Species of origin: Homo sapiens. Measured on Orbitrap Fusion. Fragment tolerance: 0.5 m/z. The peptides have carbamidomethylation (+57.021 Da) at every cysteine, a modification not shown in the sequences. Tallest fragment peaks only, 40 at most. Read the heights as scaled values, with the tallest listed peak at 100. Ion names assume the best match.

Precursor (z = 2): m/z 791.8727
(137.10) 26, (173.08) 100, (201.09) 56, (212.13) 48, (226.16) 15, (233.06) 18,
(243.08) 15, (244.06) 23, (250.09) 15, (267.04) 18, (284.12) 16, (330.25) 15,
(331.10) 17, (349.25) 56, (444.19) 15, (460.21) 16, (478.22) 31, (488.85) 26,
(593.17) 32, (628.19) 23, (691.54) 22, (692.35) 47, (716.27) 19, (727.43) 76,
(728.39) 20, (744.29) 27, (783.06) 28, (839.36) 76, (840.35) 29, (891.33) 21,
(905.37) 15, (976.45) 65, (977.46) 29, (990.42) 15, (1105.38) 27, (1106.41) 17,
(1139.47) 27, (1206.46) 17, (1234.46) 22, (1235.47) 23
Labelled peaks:
m/z 137.10: y1-H2O
m/z 173.08: a2
m/z 201.09: b2
m/z 212.13: y2
m/z 330.25: b3
m/z 331.10: y3-H2O
m/z 349.25: y3
m/z 444.19: b4
m/z 460.21: y4-H2O
m/z 478.22: y4
m/z 488.85: y8(2+)
m/z 593.17: y5
m/z 692.35: y6
m/z 716.27: a6
m/z 744.29: b6
m/z 783.06: p-H2O(2+)
m/z 839.36: y7
m/z 840.35: y7 iso1
m/z 891.33: b7
m/z 976.45: y8
m/z 977.46: y8 iso1
m/z 990.42: b8
m/z 1105.38: b9
m/z 1106.41: b9 iso1
m/z 1139.47: y9
m/z 1206.46: a10
m/z 1234.46: b10
m/z 1235.47: y10-H2O
Leading candidate: SLENYHFVDEHGK(+8), probability 99%
PTMs: a heavy SILAC label on K13 | Theoretical neutral mass: 1581.7303 Da | Bonds covered: 10 of 12 | Protein: Clathrin interactor 1 (CLINT1, Q14677) | Protein positions: 110-122 | Taxon: Homo sapiens | Observed mass: 1581.731 Da | Order taken from the database: S1-L2, G12-K13